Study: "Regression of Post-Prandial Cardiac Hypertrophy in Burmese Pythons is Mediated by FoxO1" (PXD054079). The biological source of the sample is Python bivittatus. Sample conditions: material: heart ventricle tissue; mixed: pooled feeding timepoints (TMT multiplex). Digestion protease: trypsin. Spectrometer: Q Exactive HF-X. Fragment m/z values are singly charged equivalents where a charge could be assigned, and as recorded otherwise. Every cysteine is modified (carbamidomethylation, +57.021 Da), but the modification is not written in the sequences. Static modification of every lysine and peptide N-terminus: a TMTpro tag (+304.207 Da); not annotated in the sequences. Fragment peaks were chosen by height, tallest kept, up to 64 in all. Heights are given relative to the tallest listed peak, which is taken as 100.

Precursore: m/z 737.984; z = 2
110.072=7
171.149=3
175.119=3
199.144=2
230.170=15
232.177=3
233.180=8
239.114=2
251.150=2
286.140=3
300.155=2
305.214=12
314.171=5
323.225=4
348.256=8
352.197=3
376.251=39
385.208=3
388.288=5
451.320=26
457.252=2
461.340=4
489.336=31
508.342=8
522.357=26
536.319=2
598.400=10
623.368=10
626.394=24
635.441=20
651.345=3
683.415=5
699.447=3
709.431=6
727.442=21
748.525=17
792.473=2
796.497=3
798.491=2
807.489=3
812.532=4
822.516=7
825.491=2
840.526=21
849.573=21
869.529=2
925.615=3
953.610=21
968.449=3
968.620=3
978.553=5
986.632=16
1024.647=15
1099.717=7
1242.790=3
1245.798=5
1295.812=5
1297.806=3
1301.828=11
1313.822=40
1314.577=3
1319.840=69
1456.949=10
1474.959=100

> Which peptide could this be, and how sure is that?
ALHTLLAK - 99%

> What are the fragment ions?
y1	451.32
y2	522.36
y3	635.44
y4	748.53
y5	849.57
y6	986.63
y7	1099.72
b1	376.25
b2	489.34
b3	626.39
b4	727.44
b5	840.53
b6	953.61
b7	1024.65
y6-H2O	968.62
b4-H2O	709.43
b5-H2O	822.52
a1	348.26
a2	461.34
a3	598.40
a4	699.45
a5	812.53
a6	925.62
precursor	1474.96
int. HT	239.11
int. LH	251.15
int. LHT	352.20
immonium H	110.07
cleaved tag	305.21

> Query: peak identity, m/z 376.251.
The signal at m/z 376.251 is annotated b1: the first residue (A), charge 1+.

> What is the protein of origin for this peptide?
Acyl-coenzyme A thioesterase 9, mitochondrial isoform X1 (ACOT9, A0A9F2R537), residues 71 to 78.

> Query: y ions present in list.
y1, y2, y3, y4, y5, y6 and y7.

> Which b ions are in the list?
b1, b2, b3, b4, b5, b6 and b7.